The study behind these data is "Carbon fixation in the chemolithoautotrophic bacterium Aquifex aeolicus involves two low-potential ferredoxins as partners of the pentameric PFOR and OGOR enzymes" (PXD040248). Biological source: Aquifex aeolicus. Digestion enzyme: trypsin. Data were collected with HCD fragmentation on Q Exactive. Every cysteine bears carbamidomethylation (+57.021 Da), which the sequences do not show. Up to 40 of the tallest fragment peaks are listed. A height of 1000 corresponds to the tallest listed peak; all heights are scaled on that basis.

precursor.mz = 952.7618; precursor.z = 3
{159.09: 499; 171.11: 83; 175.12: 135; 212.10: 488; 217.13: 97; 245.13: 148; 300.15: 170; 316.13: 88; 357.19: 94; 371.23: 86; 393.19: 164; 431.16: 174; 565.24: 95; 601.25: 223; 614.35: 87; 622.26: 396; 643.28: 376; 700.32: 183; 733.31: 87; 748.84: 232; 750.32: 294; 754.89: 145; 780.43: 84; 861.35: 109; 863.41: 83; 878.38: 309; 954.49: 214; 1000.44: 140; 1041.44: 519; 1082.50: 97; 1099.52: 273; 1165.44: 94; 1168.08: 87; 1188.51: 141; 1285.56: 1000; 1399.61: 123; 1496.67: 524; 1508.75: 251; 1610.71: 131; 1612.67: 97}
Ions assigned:
- 175.12: y1 +R
- 393.19: y3 +MS
- 565.24: y5 +GD
- 622.26: y6 +G
- 750.32: y7 +Q
- 878.38: y8 +Q
- 1041.44: y9 +Y
- 1188.51: y10 +F
- 1285.56: y11 +P
- 643.28: y11^2+
- 1399.61: y12 +N
- 1496.67: y13 +P
- 748.84: y13^2+
- 1610.71: y14 +N
- 171.11: b2 +AV
- 357.19: b3 +W
- 601.25: b5 +ED
- 700.32: b6 +V
- 1000.44: b9 +ADN
- 1099.52: b10 +V
- 245.13: y2-NH3
- 733.31: y7-NH3
- 861.35: y8-NH3
- 1082.50: b10-NH3
- 212.10: int. NP
- 316.13: int. WE
- 431.16: int. WED
- 159.09: W immonium
Best match: AVWEDVADNVFNPNPFYQQGGDMSR
Certainty: 99%
Lower-ranked matches: nothing close
Modified residues: none | Monoisotopic mass: 2855.2609 Da | Cleavages seen: 18 of 24 | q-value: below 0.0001 | Neutral mass: 2855.264 Da | Order not fixed by the main ion series: A1-V2, E4-D5, A7-N9, G21-D22, M23-S24